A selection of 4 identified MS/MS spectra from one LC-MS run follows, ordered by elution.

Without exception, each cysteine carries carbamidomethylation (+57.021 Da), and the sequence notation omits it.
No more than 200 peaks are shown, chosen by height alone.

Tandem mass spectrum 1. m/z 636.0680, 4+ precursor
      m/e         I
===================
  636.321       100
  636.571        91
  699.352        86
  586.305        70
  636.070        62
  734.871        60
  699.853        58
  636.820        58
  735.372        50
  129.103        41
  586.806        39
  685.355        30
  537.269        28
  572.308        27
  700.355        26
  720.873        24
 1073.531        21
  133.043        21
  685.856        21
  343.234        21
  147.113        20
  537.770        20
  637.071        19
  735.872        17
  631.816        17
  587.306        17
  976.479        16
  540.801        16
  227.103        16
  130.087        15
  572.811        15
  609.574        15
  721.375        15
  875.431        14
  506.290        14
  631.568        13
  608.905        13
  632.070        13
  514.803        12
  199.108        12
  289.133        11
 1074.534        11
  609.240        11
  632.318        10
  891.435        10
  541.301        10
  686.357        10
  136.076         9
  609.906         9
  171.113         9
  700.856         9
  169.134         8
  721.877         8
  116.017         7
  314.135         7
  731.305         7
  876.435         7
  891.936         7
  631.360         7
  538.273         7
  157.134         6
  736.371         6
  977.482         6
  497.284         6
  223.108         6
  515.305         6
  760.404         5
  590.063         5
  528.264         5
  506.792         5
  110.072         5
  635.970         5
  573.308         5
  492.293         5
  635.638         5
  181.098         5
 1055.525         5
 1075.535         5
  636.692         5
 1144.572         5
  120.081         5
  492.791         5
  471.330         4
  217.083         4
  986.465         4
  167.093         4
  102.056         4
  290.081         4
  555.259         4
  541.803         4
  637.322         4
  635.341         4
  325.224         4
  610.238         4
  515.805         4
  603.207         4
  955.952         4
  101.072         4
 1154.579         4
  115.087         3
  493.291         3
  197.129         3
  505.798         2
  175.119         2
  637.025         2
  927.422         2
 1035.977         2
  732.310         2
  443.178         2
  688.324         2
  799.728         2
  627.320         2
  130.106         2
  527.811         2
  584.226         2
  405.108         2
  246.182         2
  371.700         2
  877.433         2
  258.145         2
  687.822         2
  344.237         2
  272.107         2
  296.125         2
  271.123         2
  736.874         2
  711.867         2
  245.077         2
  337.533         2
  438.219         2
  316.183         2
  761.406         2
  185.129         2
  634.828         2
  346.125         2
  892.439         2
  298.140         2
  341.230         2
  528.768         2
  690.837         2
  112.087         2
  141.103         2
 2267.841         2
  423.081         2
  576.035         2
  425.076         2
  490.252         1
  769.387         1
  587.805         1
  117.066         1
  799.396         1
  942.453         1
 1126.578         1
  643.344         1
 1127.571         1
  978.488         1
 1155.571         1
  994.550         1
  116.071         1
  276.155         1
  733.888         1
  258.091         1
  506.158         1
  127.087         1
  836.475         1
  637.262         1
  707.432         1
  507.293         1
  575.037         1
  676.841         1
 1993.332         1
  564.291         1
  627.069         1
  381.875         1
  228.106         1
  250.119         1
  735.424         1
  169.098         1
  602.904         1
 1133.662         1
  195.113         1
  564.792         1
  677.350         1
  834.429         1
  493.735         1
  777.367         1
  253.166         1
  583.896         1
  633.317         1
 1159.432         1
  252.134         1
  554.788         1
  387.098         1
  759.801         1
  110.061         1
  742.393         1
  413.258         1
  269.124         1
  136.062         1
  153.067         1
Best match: AIRNLREGTCPEAPTDECKPVK
Reliability: high
Molecular formula: C105H177N33O36S2; Monoisotopic mass: 2540.2475 Da; Error: -1.8 ppm; Precursor neutral mass: 2540.243 Da
Ions assigned: precursor(4+) iso1 = 636.321, precursor(4+) iso2 = 636.571, b12(2+) = 699.352, b10(2+) = 586.305, precursor(4+) = 636.070, b13(2+) = 734.871, b12(2+) iso1 = 699.853, precursor(4+) iso3 = 636.820, b13(2+) iso1 = 735.372, y1-H2O = 129.103, b10(2+) iso1 = 586.806, y9(2+) = 537.269, b12(2+) iso2 = 700.355, y9 = 1073.531, imm(C(cam)) = 133.043, y3 = 343.234, y1 = 147.113, y9(2+) iso1 = 537.770, b13(2+) iso2 = 735.872, precursor-NH3(4+) = 631.816, b10(2+) iso2 = 587.306, y8 = 976.479, PE internal = 227.103, y1-NH3 = 130.087, y7 = 875.431, b9(2+) = 506.290, precursor-H2O(4+) = 631.568, precursor-NH3(4+) iso1 = 632.070, PT internal = 199.108, CK internal = 289.133, y9 iso1 = 1074.534, precursor-NH3(4+) iso2 = 632.318, b16(2+) = 891.435, PT-CO internal = 171.113, b12(2+) iso3 = 700.856, PV-CO internal = 169.134, PTD internal = 314.135, PTDECK internal = 731.305, y7 iso1 = 876.435, b16(2+) iso1 = 891.936, y5 = 631.360, y9(2+) iso2 = 538.273, a2 = 157.134, b13(2+) iso3 = 736.371, y8 iso1 = 977.482, b9-H2O(2+) = 497.284, y6 = 760.404, y9-H2O(2+) = 528.264, b9(2+) iso1 = 506.792, PT-H2O internal = 181.098, y9-H2O = 1055.525, y9 iso2 = 1075.535, y10 = 1144.572, y4 = 471.330, TD internal = 217.083, imm(E) = 102.056, EC internal = 290.081, y3-H2O = 325.224, PTDEC internal = 603.207, b17(2+) = 955.952, b10-NH3 = 1154.579, PV internal = 197.129, b18(2+) = 1035.977, PTDECK internal iso1 = 732.310, PTDE internal = 443.178, y1-H2O iso1 = 130.106, DEC internal = 405.108, y2 = 246.182, y6-H2O(2+) = 371.700, y7 iso2 = 877.433, y3 iso1 = 344.237, PTD-H2O internal = 296.125, DE internal = 245.077, y7(2+) = 438.219, y5(2+) = 316.183, y6 iso1 = 761.406, b2 = 185.129, TDE internal = 346.125, b16(2+) iso2 = 892.439, PEA internal = 298.140, b3 = 341.230, y9-H2O(2+) iso1 = 528.768, b12-NH3(2+) = 690.837, imm(R-NH3) = 112.087, AP-CO internal = 141.103, b13(3+) = 490.252, b10(2+) iso3 = 587.805, y8 iso2 = 978.488, b9-NH3 = 994.550, CP internal = 258.091, TDEC internal = 506.158, b7-NH3 = 836.475, b6-NH3 = 707.432, b9(2+) iso2 = 507.293, PE internal iso1 = 228.106, AP internal = 169.098, DEC-H2O internal = 387.098, y6-H2O = 742.393

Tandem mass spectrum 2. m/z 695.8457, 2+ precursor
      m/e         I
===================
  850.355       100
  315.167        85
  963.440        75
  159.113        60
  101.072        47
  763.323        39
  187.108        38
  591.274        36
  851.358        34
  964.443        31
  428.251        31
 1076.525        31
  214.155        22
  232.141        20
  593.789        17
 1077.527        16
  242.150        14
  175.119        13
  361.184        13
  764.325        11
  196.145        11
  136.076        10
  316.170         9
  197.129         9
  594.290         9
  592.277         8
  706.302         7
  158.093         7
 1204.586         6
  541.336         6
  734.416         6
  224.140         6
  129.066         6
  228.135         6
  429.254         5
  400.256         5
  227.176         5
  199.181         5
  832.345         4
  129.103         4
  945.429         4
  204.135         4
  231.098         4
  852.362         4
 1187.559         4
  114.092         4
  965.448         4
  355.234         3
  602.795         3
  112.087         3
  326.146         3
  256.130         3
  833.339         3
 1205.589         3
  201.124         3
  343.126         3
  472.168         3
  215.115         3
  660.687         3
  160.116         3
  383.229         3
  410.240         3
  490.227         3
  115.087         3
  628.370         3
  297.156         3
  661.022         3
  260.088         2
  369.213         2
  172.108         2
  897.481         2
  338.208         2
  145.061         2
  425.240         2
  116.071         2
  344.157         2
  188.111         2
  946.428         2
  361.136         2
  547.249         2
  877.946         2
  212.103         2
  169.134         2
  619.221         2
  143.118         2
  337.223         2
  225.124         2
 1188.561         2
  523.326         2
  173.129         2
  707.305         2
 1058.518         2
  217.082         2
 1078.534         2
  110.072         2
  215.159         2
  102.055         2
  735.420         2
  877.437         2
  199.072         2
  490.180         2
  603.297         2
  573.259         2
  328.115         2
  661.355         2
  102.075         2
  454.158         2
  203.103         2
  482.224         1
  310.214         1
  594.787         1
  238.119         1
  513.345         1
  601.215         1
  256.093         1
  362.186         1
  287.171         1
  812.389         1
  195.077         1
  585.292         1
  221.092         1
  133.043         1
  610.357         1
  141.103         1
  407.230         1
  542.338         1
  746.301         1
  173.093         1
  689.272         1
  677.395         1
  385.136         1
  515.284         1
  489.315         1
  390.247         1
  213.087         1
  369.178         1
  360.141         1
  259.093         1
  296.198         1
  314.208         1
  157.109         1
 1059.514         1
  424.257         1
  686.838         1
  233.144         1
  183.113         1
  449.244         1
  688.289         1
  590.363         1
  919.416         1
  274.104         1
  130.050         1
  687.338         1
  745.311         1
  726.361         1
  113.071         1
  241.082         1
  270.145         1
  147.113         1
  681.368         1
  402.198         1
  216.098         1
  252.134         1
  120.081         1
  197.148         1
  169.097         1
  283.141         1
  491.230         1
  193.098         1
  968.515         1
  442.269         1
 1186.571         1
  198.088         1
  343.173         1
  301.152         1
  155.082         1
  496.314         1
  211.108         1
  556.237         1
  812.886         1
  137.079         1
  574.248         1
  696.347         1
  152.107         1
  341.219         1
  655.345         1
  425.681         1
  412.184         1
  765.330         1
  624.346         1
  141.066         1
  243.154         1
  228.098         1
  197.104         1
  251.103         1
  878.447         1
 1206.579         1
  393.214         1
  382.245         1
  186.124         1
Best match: SVQIISGDTEEGR
Reliability: high
Molecular formula: C56H95N17O24; Monoisotopic mass: 1389.6736 Da; Error: +2.3 ppm; Precursor neutral mass: 1389.677 Da
Ions assigned: y8 = 850.355, b3 = 315.167, y9 = 963.440, a2 = 159.113, imm(Q) = 101.072, y7 = 763.323, b2 = 187.108, y5 = 591.274, y8 iso1 = 851.358, y9 iso1 = 964.443, b4 = 428.251, y10 = 1076.525, QI-CO internal = 214.155, y2 = 232.141, y11-H2O(2+) = 593.789, y10 iso1 = 1077.527, QI internal = 242.150, y1 = 175.119, y3 = 361.184, y7 iso1 = 764.325, b3 iso1 = 316.170, y11-H2O(2+) iso1 = 594.290, y5 iso1 = 592.277, y6 = 706.302, y1-NH3 = 158.093, y11 = 1204.586, b5 = 541.336, VQ internal = 228.135, b4 iso1 = 429.254, a4 = 400.256, II internal = 227.176, II-CO internal = 199.181, y8-H2O = 832.345, y9-H2O = 945.429, TE internal = 231.098, y8 iso2 = 852.362, y11-NH3 = 1187.559, y9 iso2 = 965.448, QII internal = 355.234, y11(2+) = 602.795, imm(R-NH3) = 112.087, y11 iso1 = 1205.589, IS internal = 201.124, y2-NH3 = 215.115, a2 iso1 = 160.116, b4-H2O = 410.240, y4 = 490.227, b6 = 628.370, b3-H2O = 297.156, SGD internal = 260.088, SG internal = 145.061, y3-NH3 = 344.157, b2 iso1 = 188.111, y9-H2O iso1 = 946.428, SGDT internal = 361.136, y11-NH3 iso1 = 1188.561, b5-H2O = 523.326, IS-CO internal = 173.129, y6 iso1 = 707.305, y10-H2O = 1058.518, DT internal = 217.082, y10 iso2 = 1078.534, QI-CO internal iso1 = 215.159, imm(E) = 102.055, DT-H2O internal = 199.072, y11(2+) iso1 = 603.297, y5-H2O = 573.259, imm(Q) iso1 = 102.075, TE-CO internal = 203.103, y9(2+) = 482.224, y11-H2O(2+) iso2 = 594.787, GDT-H2O internal = 256.093, y3 iso1 = 362.186, a3 = 287.171, b6-H2O = 610.357, b5 iso1 = 542.338, y7-NH3 = 746.301, y6-NH3 = 689.272, TE-H2O internal = 213.087, TEE internal = 360.141, EE internal = 259.093, IIS-H2O internal = 296.198, IIS internal = 314.208, y1-H2O = 157.109, y10-H2O iso1 = 1059.514, precursor-H2O(2+) = 686.838, y2 iso1 = 233.144, IS-H2O internal = 183.113, y6-H2O = 688.289, GDT internal = 274.104, precursor-H2O(2+) iso1 = 687.338, y7-H2O = 745.311, EE-H2O internal = 241.082, b2-H2O = 169.097, y4 iso1 = 491.230, QIIS internal = 442.269, y11-H2O = 1186.571, y3-H2O = 343.173, y5-NH3 = 574.248, VQI internal = 341.219, y8(2+) = 425.681, y7 iso2 = 765.330, QI internal iso1 = 243.154

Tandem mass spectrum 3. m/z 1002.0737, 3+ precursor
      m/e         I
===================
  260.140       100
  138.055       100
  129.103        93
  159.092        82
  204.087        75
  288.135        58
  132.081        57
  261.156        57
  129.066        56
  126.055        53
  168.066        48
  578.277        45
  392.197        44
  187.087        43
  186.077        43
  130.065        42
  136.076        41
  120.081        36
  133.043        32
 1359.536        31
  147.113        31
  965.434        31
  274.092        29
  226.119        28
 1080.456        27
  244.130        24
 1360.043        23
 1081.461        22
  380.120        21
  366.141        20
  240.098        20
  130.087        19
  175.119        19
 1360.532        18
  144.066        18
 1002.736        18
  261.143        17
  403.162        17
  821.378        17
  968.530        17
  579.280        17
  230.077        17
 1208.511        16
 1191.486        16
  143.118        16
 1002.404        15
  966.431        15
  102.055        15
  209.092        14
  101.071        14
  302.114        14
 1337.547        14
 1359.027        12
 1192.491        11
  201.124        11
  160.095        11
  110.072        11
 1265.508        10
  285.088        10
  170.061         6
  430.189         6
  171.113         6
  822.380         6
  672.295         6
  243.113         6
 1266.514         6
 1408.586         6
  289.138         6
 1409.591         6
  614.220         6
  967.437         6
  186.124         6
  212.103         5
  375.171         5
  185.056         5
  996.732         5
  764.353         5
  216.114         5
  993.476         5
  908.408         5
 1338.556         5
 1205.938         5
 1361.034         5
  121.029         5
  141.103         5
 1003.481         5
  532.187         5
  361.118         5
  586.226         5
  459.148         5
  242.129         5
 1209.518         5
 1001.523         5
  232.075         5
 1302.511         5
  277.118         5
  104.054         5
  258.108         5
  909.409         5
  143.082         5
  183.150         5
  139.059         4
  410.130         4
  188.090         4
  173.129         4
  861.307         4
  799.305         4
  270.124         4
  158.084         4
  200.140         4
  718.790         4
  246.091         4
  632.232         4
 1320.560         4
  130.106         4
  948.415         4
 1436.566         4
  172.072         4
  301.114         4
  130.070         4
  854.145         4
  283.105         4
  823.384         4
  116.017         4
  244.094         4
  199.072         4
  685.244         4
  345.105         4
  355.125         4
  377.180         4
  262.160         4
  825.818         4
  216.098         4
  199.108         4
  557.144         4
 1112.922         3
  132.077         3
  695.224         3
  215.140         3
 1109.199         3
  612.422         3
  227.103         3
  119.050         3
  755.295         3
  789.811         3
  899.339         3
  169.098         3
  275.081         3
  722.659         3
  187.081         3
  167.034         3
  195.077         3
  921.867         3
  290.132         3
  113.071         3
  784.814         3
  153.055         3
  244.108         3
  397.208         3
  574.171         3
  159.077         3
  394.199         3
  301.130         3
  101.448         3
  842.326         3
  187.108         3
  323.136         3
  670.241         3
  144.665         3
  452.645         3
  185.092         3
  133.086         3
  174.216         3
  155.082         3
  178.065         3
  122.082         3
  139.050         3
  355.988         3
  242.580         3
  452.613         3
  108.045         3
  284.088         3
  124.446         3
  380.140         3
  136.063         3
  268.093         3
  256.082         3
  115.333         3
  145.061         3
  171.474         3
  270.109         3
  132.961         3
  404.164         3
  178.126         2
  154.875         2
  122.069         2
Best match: TWDNDNDKFEGNCAEQDGSGWWMNK
Reliability: high
Molecular formula: C127H174N36O46S2; Monoisotopic mass: 3003.1824 Da; Error: +5.6 ppm; Precursor neutral mass: 3003.199 Da
Ions assigned: a2 = 260.140, y1-H2O = 129.103, imm(W) = 159.092, b2 = 288.135, y2 = 261.156, y4 = 578.277, y3 = 392.197, imm(F) = 120.081, imm(C(cam)) = 133.043, y23(2+) iso1 = 1359.536, y1 = 147.113, y8 = 965.434, y9 = 1080.456, y2-NH3 = 244.130, y23(2+) iso2 = 1360.043, y9 iso1 = 1081.461, y1-NH3 = 130.087, a2 iso1 = 261.143, b3 = 403.162, y6 = 821.378, y4 iso1 = 579.280, y10 = 1208.511, y10-NH3 = 1191.486, y8 iso1 = 966.431, imm(E) = 102.055, imm(Q) = 101.071, y11 = 1337.547, y23(2+) = 1359.027, y10-NH3 iso1 = 1192.491, imm(W) iso1 = 160.095, b10 = 1265.508, GWW internal = 430.189, y6 iso1 = 822.380, b10 iso1 = 1266.514, y12 = 1408.586, b2 iso1 = 289.138, y12 iso1 = 1409.591, b5-H2O = 614.220, y8 iso2 = 967.437, a3 = 375.171, y5 = 764.353, y7 = 908.408, y11 iso1 = 1338.556, CAE internal = 361.118, DNDN internal = 459.148, y10 iso1 = 1209.518, imm(M) = 104.054, y7 iso1 = 909.409, b7 = 861.307, b2-H2O = 270.124, b12(2+) = 718.790, b5 = 632.232, b12 = 1436.566, EGN internal = 301.114, EGN-H2O internal = 283.105, y6 iso2 = 823.384, DND internal = 345.105, y2 iso1 = 262.160, b14-NH3(2+) = 825.818, y13(2+) = 784.814, b3 iso1 = 404.164

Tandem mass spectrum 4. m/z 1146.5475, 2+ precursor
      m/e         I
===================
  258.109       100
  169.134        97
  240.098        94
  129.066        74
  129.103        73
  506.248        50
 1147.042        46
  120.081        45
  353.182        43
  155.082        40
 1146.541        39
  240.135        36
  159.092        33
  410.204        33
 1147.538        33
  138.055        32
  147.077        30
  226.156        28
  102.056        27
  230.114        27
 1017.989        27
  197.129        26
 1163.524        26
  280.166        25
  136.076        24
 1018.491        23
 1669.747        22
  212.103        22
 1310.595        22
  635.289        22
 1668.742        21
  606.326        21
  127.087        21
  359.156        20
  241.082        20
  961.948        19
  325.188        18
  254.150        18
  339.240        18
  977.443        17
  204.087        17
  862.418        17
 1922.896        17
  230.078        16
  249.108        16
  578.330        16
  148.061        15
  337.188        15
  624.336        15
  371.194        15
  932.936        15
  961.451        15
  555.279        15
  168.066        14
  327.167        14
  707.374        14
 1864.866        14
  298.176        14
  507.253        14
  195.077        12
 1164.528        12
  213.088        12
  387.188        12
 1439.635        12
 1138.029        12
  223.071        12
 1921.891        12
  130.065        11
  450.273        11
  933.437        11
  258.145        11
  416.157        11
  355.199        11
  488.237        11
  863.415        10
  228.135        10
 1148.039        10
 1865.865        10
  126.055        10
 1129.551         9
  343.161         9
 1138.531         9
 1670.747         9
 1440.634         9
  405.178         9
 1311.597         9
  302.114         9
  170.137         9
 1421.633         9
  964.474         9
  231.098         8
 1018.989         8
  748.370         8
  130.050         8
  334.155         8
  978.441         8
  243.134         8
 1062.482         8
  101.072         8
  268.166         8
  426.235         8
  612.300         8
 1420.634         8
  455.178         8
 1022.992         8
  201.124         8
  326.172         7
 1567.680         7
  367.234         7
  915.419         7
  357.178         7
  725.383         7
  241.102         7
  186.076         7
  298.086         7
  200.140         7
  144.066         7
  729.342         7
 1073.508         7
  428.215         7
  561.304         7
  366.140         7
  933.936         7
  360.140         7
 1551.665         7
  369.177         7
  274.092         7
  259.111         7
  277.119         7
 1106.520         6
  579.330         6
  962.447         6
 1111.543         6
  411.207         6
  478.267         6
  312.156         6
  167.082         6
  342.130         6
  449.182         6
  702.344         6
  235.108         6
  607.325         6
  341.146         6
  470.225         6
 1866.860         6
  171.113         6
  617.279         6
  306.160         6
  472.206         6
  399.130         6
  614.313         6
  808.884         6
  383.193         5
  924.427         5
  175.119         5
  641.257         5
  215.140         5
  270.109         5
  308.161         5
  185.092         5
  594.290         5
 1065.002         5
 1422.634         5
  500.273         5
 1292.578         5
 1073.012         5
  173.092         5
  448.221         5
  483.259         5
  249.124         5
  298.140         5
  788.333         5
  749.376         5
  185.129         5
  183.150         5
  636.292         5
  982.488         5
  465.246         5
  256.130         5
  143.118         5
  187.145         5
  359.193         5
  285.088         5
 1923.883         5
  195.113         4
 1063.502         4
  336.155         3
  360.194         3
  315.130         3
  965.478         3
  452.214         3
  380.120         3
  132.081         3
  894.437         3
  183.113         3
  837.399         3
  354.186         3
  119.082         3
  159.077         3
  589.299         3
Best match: EQLGPVTQEFWDNLEKETE
Reliability: high
Molecular formula: C101H150N24O37; Monoisotopic mass: 2291.0594 Da; Error: +9.2 ppm; Precursor neutral mass: 2291.080 Da
Ions assigned: b2 = 258.109, PV-CO internal = 169.134, b2-H2O = 240.098, y4 = 506.248, precursor(2+) iso1 = 1147.042, imm(F) = 120.081, b3-H2O = 353.182, GP internal = 155.082, precursor(2+) = 1146.541, EK-H2O internal = 240.135, imm(W) = 159.092, b4-H2O = 410.204, precursor(2+) iso2 = 1147.538, a1 = 102.056, a2 = 230.114, y17(2+) = 1017.989, PV internal = 197.129, y9 = 1163.524, PVT-H2O internal = 280.166, y17(2+) iso1 = 1018.491, y13 iso1 = 1669.747, y10 = 1310.595, y5 = 635.289, y13 = 1668.742, b6-H2O = 606.326, GP-CO internal = 127.087, TQE internal = 359.156, b2-NH3 = 241.082, y16(2+) iso1 = 961.948, GPV internal = 254.150, y8 = 977.443, y7 = 862.418, y16 iso1 = 1922.896, DN internal = 230.078, y2 = 249.108, y1 = 148.061, b6 = 624.336, b3 = 371.194, y15(2+) = 932.936, y16(2+) = 961.451, PVTQE internal = 555.279, b7-H2O = 707.374, y15 = 1864.866, PVT internal = 298.176, y4 iso1 = 507.253, y9 iso1 = 1164.528, EKE internal = 387.188, y11 = 1439.635, precursor-NH3(2+) = 1138.029, y16 = 1921.891, y15(2+) iso1 = 933.437, EK internal = 258.145, WDN internal = 416.157, GPVT internal = 355.199, y4-H2O = 488.237, y7 iso1 = 863.415, NL internal = 228.135, precursor(2+) iso3 = 1148.039, y15 iso1 = 1865.865, b10 = 1129.551, DNL internal = 343.161, precursor-NH3(2+) iso1 = 1138.531, y13 iso2 = 1670.747, y11 iso1 = 1440.634, QEF internal = 405.178, y10 iso1 = 1311.597, WD internal = 302.114, PV-CO internal iso1 = 170.137, y11-H2O = 1421.633, b9-H2O = 964.474, y2-H2O = 231.098, y17(2+) iso2 = 1018.989, y6 = 748.370, y1-H2O = 130.050, FW internal = 334.155, y8 iso1 = 978.441, LE internal = 243.134, imm(Q) = 101.072, LGP internal = 268.166, PVTQ internal = 426.235, VT internal = 201.124, y12 = 1567.680, LGPV internal = 367.234, NLE internal = 357.178, b7 = 725.383, b2-H2O iso1 = 241.102, NL-CO internal = 200.140, b18(2+) iso1 = 1073.508, b4 = 428.215, y15(2+) iso2 = 933.936, y3-H2O = 360.140, EKE-H2O internal = 369.177, b2 iso1 = 259.111, EF internal = 277.119, y16(2+) iso2 = 962.447, b10-H2O = 1111.543, b4-H2O iso1 = 411.207, FWD internal = 449.182, PVTQEF internal = 702.344, b6-H2O iso1 = 607.325, TQE-H2O internal = 341.146, y15 iso2 = 1866.860, LG internal = 171.113, y5-H2O = 617.279, FW-CO internal = 306.160, DNLE internal = 472.206, y15-NH3(2+) = 924.427, LE-CO internal = 215.140, y11-H2O iso1 = 1422.634, LEKE internal = 500.273, y10-H2O = 1292.578, b18(2+) = 1073.012, EF-CO internal = 249.124, y6 iso1 = 749.376, y5 iso1 = 636.292, b9 = 982.488, LG-CO internal = 143.118, KET internal = 359.193, y16 iso2 = 1923.883, b9-H2O iso1 = 965.478, VT-H2O internal = 183.113, b3-H2O iso1 = 354.186

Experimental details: The origin of the sample is Homo sapiens. The study characterizes chondroitin sulfate linkage and heavy-chain cross-linkage region glycopeptides of the inter-alpha-trypsin inhibitor complex (bikunin) from human plasma, urine and cerebrospinal fluid. Tryptic glycopeptides were enriched by strong anion exchange with stepwise NaCl elution, partially depolymerized with chondroitinase ABC, and analyzed by LC-MS/MS under varying HCD conditions, including sodium adduct analysis and beta elimination. Trypsin digestion, strong anion exchange enrichment with 0.4/0.8/1.6 M NaCl elution, chondroitinase ABC partial depolymerization; LC-MS/MS with HCD on Q Exactive (some on Orbitrap Fusion); variable collision energy and sodium adducts. Experimental condition: material: plasma; extract: strong anion exchange eluate, 1.6 M NaCl, chondroitinase ABC; method: Q Exactive, HCD. Fragmentation type: HCD.